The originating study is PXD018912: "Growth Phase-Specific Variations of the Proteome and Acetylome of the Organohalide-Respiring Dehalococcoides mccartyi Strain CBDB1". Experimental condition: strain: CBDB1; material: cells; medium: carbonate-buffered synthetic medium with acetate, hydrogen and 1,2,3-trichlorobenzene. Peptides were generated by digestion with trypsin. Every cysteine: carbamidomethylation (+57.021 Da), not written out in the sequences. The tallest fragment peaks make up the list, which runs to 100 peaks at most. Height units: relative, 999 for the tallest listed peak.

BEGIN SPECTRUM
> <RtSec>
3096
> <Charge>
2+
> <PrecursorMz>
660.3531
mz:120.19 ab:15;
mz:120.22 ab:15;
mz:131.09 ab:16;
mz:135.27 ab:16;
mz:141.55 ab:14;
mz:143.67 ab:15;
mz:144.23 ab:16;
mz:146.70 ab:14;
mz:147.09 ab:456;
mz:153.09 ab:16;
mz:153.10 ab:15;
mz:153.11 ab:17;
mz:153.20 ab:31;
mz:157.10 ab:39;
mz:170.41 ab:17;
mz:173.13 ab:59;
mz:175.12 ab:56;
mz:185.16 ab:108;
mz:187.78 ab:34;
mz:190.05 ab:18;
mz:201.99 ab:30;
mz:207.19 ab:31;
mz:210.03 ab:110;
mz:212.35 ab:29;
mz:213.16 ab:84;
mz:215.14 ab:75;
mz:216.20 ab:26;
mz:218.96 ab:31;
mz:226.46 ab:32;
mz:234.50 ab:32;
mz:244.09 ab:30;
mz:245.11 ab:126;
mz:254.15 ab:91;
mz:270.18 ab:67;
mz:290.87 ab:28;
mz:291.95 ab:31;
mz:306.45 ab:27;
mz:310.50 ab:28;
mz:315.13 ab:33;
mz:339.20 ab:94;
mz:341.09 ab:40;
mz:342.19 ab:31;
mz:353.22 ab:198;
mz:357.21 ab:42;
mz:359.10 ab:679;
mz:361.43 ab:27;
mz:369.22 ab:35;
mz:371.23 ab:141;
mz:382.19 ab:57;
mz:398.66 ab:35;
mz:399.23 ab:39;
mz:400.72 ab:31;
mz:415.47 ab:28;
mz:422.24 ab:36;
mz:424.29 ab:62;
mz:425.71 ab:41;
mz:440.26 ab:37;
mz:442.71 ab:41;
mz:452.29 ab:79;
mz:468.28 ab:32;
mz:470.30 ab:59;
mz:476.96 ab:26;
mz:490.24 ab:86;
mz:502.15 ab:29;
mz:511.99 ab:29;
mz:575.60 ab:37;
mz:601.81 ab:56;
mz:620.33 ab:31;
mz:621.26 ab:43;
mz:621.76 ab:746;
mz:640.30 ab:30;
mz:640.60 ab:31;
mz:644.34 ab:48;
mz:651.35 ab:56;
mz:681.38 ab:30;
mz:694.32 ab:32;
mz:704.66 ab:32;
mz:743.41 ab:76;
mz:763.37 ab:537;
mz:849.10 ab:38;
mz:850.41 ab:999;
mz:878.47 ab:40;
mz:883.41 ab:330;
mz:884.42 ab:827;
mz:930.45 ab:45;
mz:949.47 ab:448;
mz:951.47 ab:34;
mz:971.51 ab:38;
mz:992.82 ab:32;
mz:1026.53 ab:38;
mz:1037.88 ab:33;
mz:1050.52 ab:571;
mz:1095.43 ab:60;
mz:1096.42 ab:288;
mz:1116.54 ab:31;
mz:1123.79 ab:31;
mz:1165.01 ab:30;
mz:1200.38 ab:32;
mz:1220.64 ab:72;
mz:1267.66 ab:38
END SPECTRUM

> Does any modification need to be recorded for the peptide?
No reportable modification.

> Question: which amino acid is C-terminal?
Arginine (R).

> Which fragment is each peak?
{"y1 +R": 175.12, "y6": 763.37, "y6^2+": 382.19, "y7 +S": 850.41, "y7^2+": 425.71, "y8 +V": 949.47, "y9 +T": 1050.52, "y11 +GI": 1220.64, "b2 +VG": 157.10, "b3 +I": 270.18, "b4 +T": 371.23, "b5 +V": 470.30, "y11-H2O^2+": 601.81, "b4-H2O": 353.22, "b5-H2O": 452.29, "p-H2O^2+": 651.35}

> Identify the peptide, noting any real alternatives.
{"VGITVSPQEYAR": "confident"}

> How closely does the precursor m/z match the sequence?
The expected m/z is 660.3513, making the error +2.7 ppm.

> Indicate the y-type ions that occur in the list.
y1, y6, y7, y8, y9 and y11.

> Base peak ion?
m/z 850.41 is labelled y7, which refers to the last 7 residues (SPQEYAR), charge 1+.

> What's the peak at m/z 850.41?
The peak at m/z 850.41 is assigned to y7, which represents the last 7 residues (SPQEYAR), charge 1+.